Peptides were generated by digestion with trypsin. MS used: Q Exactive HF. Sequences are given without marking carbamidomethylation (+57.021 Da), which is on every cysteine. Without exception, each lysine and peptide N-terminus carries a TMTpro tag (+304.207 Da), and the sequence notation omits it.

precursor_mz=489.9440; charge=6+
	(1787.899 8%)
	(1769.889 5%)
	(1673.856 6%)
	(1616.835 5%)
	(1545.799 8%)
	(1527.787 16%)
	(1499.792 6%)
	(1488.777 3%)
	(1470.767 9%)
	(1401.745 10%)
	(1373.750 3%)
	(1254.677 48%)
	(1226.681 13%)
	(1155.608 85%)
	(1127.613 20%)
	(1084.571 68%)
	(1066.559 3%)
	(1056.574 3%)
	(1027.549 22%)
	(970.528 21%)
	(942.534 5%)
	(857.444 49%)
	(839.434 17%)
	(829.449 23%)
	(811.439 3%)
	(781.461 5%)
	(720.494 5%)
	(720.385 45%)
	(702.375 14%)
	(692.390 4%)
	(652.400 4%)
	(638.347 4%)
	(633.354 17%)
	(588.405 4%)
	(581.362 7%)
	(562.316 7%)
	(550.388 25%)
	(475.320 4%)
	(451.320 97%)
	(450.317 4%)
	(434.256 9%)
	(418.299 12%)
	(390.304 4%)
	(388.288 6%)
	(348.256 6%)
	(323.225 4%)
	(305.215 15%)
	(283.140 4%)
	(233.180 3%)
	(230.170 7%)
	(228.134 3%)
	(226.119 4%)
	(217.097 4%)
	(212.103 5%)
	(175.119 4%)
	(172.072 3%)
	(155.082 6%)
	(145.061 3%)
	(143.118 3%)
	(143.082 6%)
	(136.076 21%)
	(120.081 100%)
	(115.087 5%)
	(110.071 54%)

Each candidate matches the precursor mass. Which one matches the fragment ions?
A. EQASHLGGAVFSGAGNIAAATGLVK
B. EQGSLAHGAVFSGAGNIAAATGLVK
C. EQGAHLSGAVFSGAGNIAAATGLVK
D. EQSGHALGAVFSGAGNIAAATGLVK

A. The counts of b and y ions that match are 19 for A, 15 for B, 15 for C and 15 for D.

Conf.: 0.99
Peak annotations:
mz,ion
120.081,imm(F)
451.320,y_1
1155.608,b_9
1084.571,b_8
110.071,imm(H)
857.444,b_5
1254.677,b_10
720.385,b_4
550.388,y_2
829.449,a_5
1027.549,b_7
970.528,b_6
1127.613,a_9
839.434,b_5-H2O
633.354,b_3
1527.787,b_13-H2O
305.215,intact tag
702.375,b_4-H2O
1226.681,a_10
1401.745,b_11
1470.767,b_12-H2O
434.256,b_1
1545.799,b_13
1787.899,b_16
562.316,b_2
143.082,int(AA)
1673.856,b_15
720.494,y_4
1616.835,b_14
942.534,a_6
1769.889,b_16-H2O
115.087,int(AA-CO)
692.390,a_4
172.072,int(GN)
145.061,int(SG)
1488.777,b_12
1066.559,b_8-H2O
1373.750,a_11
228.134,int(NI)
1056.574,a_8